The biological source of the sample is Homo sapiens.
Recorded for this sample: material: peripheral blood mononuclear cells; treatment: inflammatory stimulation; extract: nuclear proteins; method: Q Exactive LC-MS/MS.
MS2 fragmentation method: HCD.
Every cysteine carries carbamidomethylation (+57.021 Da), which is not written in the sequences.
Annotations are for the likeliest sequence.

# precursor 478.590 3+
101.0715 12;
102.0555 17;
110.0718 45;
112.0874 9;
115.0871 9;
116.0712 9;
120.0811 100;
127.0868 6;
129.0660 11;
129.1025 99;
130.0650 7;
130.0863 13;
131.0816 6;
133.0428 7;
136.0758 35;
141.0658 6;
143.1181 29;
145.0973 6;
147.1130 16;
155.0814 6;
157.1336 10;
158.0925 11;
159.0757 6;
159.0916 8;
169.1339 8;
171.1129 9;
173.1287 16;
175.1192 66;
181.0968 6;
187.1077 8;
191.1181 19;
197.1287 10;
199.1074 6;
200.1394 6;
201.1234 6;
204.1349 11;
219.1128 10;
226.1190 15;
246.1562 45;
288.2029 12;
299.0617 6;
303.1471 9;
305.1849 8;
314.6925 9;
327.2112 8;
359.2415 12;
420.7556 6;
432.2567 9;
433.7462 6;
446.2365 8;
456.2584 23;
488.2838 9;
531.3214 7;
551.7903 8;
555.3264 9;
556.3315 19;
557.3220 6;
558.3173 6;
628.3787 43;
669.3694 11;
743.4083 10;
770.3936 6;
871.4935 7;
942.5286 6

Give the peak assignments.
y1 +R = 175.12; y3 +KE = 432.26; y4 +V = 531.32; y5 +P = 628.38; y5++ = 314.69; y6 +D = 743.41; y7 +K = 871.49; y8 +A = 942.53; y9++ +C = 551.79; b2 +FA = 219.11; y1-NH3 = 158.09; a2 = 191.12; Imm-E = 102.06; Imm-R-NH3 = 112.09; Imm-F = 120.08; Imm-C(cam) = 133.04

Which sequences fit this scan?
#1 FALCAKDPVKER, almost certain, 99%

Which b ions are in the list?
b2.

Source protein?
Sister chromatid cohesion protein PDS5 homolog A (PDS5A, Q29RF7), residues 953 to 964.

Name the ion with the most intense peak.
At m/z 120.0811 the ion is Imm-F, which denotes the immonium ion of phenylalanine.

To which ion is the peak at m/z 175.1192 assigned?
It is y1 at m/z 175.1192: the last residue (R), charge 1+.